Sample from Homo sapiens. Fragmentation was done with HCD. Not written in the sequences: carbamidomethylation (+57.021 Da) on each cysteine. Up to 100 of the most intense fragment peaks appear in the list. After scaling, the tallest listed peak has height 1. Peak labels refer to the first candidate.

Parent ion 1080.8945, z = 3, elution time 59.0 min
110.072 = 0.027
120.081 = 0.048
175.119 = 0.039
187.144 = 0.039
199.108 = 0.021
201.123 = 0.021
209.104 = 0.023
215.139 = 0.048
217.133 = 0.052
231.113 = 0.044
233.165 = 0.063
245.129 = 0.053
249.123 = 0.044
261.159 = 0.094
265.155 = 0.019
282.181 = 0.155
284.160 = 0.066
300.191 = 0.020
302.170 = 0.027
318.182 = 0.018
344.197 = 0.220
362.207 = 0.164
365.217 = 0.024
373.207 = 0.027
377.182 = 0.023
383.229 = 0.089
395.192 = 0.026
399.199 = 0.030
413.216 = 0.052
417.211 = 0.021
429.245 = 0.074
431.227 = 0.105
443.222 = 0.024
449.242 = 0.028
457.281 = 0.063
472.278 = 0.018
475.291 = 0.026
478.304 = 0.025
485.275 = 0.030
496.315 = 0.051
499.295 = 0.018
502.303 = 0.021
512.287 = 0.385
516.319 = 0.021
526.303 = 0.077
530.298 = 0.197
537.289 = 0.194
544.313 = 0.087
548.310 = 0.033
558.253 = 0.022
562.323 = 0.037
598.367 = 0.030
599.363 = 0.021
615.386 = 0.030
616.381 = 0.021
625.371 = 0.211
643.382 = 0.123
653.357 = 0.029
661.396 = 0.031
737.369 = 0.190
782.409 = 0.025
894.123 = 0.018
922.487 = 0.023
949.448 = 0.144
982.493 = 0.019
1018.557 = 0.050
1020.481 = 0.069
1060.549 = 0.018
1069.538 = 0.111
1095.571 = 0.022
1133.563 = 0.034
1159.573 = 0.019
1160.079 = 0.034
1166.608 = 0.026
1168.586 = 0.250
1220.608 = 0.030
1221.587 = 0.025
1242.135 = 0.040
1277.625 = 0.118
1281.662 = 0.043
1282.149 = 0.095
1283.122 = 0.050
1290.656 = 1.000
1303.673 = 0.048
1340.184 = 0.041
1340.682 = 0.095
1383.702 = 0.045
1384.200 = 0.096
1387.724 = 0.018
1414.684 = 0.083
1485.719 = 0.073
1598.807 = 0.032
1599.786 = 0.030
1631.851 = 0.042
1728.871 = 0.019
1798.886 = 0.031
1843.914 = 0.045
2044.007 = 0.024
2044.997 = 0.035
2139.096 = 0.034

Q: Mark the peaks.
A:
* 110.07 = imm. H
* 120.08 = imm. F
* 175.12 = y1
* 187.14 = int(TL-CO)
* 199.11 = int(PT)
* 201.12 = int(LS)
* 209.10 = int(AH)
* 215.14 = int(TL)
* 217.13 = int(PF-CO)
* 231.11 = int(FT-H2O)
* 233.17 = a2
* 245.13 = int(PF)
* 249.12 = int(FT)
* 261.16 = b2
* 282.18 = int(LAP)
* 284.16 = int(SVP)
* 300.19 = int(LSV)
* 302.17 = int(TLS)
* 344.20 = b3-H2O
* 362.21 = b3
* 431.23 = int(SVPF)
* 449.24 = int(FTLS)
* 457.28 = b4-H2O
* 475.29 = b4
* 537.29 = y4
* 544.31 = b5-H2O
* 562.32 = b5
* 643.38 = b6-H2O
* 661.40 = b6
* 737.37 = y6
* 949.45 = y8
* 1020.48 = y9
* 1069.54 = y20++
* 1133.56 = y10
* 1159.57 = y22-H2O++
* 1160.08 = y22-NH3++
* 1168.59 = y22++
* 1220.61 = y11
* 1277.63 = y12
* 1290.66 = y24++
* 1340.18 = y25++
* 1340.68 = y25++ iso1
* 1383.70 = y26++
* 1384.20 = y26++ iso1
* 1414.68 = y13
* 1485.72 = y14
* 1598.81 = y15
* 1798.89 = y17

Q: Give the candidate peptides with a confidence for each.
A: IFTLSVPFPTPLEAEIAHGSLAPDAEPHQR
Estimated probability: 0.99

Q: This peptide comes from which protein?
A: EKC/KEOPS complex subunit LAGE3 (LAGE3, Q14657), residues 62 to 91.

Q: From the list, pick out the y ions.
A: y1, y4, y6, y8, y9, y10, y11, y12, y13, y14, y15, y17, y20, y22, y24, y25 and y26.

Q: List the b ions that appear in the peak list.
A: b2, b3, b4, b5 and b6.

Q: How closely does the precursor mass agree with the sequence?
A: From the calculated m/z, 1080.8944, an error of 0.0 ppm follows.